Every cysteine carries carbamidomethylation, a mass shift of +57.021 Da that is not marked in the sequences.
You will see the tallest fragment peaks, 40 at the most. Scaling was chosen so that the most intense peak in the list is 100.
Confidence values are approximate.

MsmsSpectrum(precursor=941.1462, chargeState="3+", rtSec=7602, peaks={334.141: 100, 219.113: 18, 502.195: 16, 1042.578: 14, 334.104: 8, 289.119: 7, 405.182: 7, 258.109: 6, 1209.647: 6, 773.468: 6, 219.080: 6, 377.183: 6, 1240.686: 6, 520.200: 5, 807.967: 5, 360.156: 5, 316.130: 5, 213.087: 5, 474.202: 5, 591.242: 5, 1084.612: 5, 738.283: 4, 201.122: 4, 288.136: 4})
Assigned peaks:
- y7, 773.468
- y20^2, 1042.578
- b3 +GEF, 334.141
- b4 +A, 405.182
- b5 +D, 520.200
- b6 +A, 591.242
- b7 +M[+15.9949], 738.283
- y12-NH3, 1240.686
- b3-H2O, 316.130
- b5-H2O, 502.195
- a4, 377.183
- AM[+15.9949] internal, 219.080
- FA internal, 219.113
- ADA internal, 258.109
Best hit: GEFADAM[+15.9949]LDEIATALAGAERPFLLAGR, probability 60%
Observed mass: 2820.417 Da

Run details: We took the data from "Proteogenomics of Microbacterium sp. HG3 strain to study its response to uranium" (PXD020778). The specimen is from Microbacterium sp. Proteolysis was carried out with trypsin. Data were collected on Q Exactive HF.